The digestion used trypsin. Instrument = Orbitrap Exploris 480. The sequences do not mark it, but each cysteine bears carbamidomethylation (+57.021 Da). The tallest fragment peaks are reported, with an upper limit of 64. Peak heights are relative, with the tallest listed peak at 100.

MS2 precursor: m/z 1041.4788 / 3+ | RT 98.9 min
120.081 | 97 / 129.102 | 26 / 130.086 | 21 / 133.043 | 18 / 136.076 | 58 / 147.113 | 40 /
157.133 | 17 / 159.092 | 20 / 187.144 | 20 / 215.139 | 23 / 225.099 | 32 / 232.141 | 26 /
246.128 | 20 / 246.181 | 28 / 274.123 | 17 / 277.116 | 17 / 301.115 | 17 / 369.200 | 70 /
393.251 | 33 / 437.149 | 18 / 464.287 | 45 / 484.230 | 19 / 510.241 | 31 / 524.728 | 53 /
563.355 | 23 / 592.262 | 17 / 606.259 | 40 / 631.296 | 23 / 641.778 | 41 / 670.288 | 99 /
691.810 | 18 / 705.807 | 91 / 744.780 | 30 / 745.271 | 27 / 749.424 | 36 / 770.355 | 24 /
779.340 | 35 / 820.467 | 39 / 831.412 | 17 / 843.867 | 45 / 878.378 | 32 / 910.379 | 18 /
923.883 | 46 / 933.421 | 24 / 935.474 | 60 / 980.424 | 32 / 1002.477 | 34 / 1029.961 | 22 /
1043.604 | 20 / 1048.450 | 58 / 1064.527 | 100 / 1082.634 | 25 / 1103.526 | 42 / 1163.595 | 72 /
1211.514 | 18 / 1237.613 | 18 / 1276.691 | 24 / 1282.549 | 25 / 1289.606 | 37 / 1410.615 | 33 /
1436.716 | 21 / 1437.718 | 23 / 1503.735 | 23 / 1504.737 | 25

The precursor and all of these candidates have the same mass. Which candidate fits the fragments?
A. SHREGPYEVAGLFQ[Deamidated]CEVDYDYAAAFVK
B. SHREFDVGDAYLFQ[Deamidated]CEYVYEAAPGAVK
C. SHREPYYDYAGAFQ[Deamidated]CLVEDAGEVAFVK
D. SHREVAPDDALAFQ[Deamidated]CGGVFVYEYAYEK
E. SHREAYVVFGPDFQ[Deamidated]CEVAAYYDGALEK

C
Count the b and y ions that match: 7 for A, 4 for B, 29 for C, 5 for D and 3 for E.

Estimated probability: 0.99
Marked peaks:
- 120.081: F immonium
- 129.102: y(1)-H2O
- 130.086: y(1)-NH3
- 133.043: C(cam) immonium
- 136.076: Y immonium
- 147.113: y(1)
- 225.099: b(2)
- 246.128: CL-CO internal
- 246.181: y(2)
- 274.123: CL internal
- 277.116: FQ[Deamidated] internal
- 393.251: y(3)
- 437.149: FQ[Deamidated]C internal
- 464.287: y(4)
- 510.241: b(4)
- 524.728: b(8)^2
- 563.355: y(5)
- 606.259: b(9)^2
- 641.778: b(10)^2
- 670.288: b(11)^2
- 705.807: b(12)^2
- 749.424: y(7)
- 770.355: b(6)
- 779.340: b(13)^2
- 843.867: b(14)^2
- 923.883: b(15)^2
- 933.421: b(7)
- 935.474: y(9)
- 980.424: b(16)^2
- 1029.961: b(17)^2
- 1048.450: b(8)
- 1064.527: y(10)
- 1163.595: y(11)
- 1211.514: b(9)
- 1276.691: y(12)
- 1282.549: b(10)
- 1410.615: b(12)
- 1436.716: y(13)
- 1437.718: y(13)+i